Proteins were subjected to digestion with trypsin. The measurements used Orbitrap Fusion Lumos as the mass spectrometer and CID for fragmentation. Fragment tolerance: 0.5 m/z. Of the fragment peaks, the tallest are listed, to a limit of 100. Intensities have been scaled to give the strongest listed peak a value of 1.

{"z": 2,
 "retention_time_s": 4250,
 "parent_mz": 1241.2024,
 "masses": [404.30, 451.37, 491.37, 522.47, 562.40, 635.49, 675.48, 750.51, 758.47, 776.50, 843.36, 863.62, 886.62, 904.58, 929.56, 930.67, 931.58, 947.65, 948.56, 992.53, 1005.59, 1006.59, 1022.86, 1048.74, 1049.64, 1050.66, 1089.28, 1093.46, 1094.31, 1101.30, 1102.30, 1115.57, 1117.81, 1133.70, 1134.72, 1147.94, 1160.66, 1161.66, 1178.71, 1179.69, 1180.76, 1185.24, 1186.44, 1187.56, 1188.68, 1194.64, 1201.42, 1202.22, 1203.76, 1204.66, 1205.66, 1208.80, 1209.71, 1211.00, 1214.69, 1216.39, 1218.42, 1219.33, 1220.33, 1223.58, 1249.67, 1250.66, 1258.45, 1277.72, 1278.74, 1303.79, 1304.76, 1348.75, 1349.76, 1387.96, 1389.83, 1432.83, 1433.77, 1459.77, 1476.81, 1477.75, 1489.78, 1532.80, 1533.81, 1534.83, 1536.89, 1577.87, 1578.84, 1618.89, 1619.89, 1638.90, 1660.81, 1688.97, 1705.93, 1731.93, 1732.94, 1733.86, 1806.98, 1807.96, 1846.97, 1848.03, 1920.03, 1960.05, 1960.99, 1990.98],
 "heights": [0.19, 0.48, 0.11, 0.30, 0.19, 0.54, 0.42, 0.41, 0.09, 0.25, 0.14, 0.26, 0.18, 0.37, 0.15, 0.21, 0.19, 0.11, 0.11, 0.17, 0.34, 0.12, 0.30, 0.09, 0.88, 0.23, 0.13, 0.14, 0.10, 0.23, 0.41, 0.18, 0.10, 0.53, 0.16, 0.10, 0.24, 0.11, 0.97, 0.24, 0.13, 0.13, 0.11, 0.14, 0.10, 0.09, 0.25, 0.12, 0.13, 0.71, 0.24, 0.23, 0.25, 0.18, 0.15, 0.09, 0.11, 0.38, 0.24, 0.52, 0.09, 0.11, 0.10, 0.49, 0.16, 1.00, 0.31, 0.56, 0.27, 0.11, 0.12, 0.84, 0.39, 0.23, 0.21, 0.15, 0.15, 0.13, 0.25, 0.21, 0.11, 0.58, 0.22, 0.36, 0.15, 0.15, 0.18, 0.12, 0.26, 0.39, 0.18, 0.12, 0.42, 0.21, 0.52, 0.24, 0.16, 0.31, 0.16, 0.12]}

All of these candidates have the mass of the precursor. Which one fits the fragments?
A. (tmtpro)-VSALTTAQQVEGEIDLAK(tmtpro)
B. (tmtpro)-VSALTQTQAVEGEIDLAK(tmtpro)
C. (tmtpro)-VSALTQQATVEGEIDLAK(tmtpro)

Answer: B, (tmtpro)-VSALTQTQAVEGEIDLAK(tmtpro).

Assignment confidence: 0.99
Fragment annotation: 404.30 -> b1, 451.37 -> y1, 491.37 -> b2, 522.47 -> y2, 562.40 -> b3, 635.49 -> y3, 675.48 -> b4, 750.51 -> y4, 758.47 -> b5-H2O, 776.50 -> b5, 863.62 -> y5, 886.62 -> b6-H2O, 904.58 -> b6, 992.53 -> y6, 1005.59 -> b7, 1006.59 -> b7 iso1, 1049.64 -> y7, 1050.66 -> y7 iso1, 1115.57 -> b8-H2O, 1133.70 -> b8, 1134.72 -> b8 iso1, 1160.66 -> y8-H2O, 1178.71 -> y8, 1179.69 -> y8 iso1, 1204.66 -> b9, 1205.66 -> b9 iso1, 1277.72 -> y9, 1278.74 -> y9 iso1, 1303.79 -> b10, 1304.76 -> b10 iso1, 1348.75 -> y10, 1349.76 -> y10 iso1, 1432.83 -> b11, 1433.77 -> b11 iso1, 1476.81 -> y11, 1477.75 -> y11 iso1, 1489.78 -> b12, 1577.87 -> y12, 1578.84 -> y12 iso1, 1618.89 -> b13, 1619.89 -> b13 iso1, 1688.97 -> y13-NH3, 1705.93 -> y13, 1731.93 -> b14, 1732.94 -> b14 iso1, 1806.98 -> y14, 1807.96 -> y14 iso1, 1846.97 -> b15, 1848.03 -> b15 iso1, 1920.03 -> y15, 1960.05 -> b16, 1960.99 -> b16 iso1, 1990.98 -> y16